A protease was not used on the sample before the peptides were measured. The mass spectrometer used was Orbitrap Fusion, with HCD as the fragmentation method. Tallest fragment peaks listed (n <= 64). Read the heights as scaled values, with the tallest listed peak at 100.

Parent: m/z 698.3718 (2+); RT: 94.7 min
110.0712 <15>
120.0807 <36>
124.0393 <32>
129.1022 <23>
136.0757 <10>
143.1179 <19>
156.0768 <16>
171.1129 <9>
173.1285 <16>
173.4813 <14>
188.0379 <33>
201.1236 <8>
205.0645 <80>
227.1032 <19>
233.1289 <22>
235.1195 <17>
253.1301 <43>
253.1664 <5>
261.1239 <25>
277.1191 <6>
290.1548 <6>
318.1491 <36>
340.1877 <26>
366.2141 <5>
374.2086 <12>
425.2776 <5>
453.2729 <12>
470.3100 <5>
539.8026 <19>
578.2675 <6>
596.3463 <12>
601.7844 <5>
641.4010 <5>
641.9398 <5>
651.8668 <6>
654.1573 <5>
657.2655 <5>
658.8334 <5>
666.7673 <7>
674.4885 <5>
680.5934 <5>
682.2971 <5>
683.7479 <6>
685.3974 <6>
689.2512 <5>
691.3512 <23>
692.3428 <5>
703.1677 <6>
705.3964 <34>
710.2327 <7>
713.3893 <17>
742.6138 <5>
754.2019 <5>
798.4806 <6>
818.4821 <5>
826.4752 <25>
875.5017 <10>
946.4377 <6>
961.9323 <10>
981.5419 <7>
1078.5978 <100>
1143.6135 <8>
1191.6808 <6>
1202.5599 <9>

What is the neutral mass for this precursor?
It comes to 1394.729 Da, via (m/z − 1.00728) × 2.

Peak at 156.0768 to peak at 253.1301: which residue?
Delta = 97.0533; match: proline (P) (residue mass 97.0528).

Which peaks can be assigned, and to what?
110.0712 = H immonium | 136.0757 = Y immonium | 156.0768 = y1 | 205.0645 = b2 | 227.1032 = int(PE) | 233.1289 = int(PY-CO) | 235.1195 = y2-H2O | 253.1301 = y2 | 261.1239 = int(PY) | 290.1548 = a3 | 318.1491 = b3 | 340.1877 = int(LPE) | 366.2141 = y3 | 374.2086 = int(IPY) | 453.2729 = int(LPEL) | 539.8026 = y9++ | 578.2675 = b5 | 596.3463 = y10++ | 691.3512 = b6 | 705.3964 = y6 | 713.3893 = int(PYLPEL) | 818.4821 = y7 | 981.5419 = y8 | 1078.5978 = y9 | 1143.6135 = b10 | 1191.6808 = y10

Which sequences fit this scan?
GM[Oxidation]IPYLPELIPH
Confidence: 99%

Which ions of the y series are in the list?
y1, y2, y3, y6, y7, y8, y9 and y10.

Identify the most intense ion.
Assignment for m/z 1078.5978: y9, i.e. the last 9 residues (PYLPELIPH), charge 1+.

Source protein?
Transportin-1 (TNPO1, Q92973), residues 439 to 450.

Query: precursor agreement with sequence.
The calculated m/z equals 698.3707; accordingly, the error equals +1.6 ppm.